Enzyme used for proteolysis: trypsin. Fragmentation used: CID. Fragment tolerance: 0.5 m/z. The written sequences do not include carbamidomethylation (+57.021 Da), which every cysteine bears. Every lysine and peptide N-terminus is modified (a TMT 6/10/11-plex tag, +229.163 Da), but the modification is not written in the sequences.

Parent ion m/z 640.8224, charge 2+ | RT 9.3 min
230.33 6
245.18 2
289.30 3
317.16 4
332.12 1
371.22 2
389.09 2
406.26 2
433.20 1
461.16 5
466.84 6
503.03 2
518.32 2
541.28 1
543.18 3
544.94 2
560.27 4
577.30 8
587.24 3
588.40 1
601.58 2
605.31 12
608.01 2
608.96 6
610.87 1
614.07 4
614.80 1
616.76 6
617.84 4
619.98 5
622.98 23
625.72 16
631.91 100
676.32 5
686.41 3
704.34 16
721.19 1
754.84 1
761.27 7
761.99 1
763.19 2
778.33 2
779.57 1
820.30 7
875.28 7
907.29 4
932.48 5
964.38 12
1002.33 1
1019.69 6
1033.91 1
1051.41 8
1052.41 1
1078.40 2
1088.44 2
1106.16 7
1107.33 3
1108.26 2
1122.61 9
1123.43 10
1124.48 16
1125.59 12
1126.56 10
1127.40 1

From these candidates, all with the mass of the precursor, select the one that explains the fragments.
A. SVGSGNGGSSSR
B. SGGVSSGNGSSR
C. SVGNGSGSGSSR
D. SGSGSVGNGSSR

Result: D, SGSGSVGNGSSR. Ion types: b and y; matched: 9 for A, 13 for B, 9 for C and 18 for D.

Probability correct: 99%
Annotation: y4 (406.26), y9 (820.30), y10 (907.29), y11 (964.38), b1 (317.16), b3 (461.16), b4 (518.32), b5 (605.31), b6 (704.34), b7 (761.27), b8 (875.28), b9 (932.48), y2-NH3 (245.18), y5-NH3 (503.03), y6-NH3 (560.27), b5-H2O (587.24), b6-H2O (686.41), y6 or a5 (577.30), precursor-H2O++ (631.91), b5-H2O iso1 (588.40)